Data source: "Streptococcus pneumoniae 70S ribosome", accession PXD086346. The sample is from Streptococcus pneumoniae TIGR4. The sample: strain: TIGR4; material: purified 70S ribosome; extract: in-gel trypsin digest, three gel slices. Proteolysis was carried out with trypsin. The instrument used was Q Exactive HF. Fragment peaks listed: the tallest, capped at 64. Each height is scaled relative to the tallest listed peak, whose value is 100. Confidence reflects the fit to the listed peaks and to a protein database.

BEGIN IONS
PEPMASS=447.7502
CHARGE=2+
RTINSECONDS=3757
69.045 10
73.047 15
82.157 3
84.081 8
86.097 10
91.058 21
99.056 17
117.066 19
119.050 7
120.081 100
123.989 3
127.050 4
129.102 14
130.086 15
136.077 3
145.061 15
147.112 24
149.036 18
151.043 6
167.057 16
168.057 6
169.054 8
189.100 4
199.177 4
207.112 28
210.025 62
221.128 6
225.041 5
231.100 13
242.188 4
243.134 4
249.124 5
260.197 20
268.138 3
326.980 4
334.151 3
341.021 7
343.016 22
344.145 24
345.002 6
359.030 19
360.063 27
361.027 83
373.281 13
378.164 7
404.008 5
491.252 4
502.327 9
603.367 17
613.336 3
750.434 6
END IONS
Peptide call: GSFTELLK
Posterior probability: 99%
Other possibilities: none close
Modified residues: none
Elemental formula: C41H67N9O13
Explained intensity: 38%
Bonds covered: 6 of 7
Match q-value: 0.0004
Protein's organism: Streptococcus pneumoniae
Neutral mass: 893.486 Da
Residues whose order the peaks leave open: G1-S2
Annotated peaks:
120.081  imm(F)
147.112  y1
260.197  y2
117.066  a2
603.367  y5
145.061  b2
130.086  y1-NH3
129.102  y1-H2O
373.281  y3
86.097  imm(L/I)
502.327  y4
84.081  imm(K-NH3)
378.164  int(FTE)
750.434  y6
242.188  y2-H2O
127.050  b2-H2O
491.252  int(FTEL)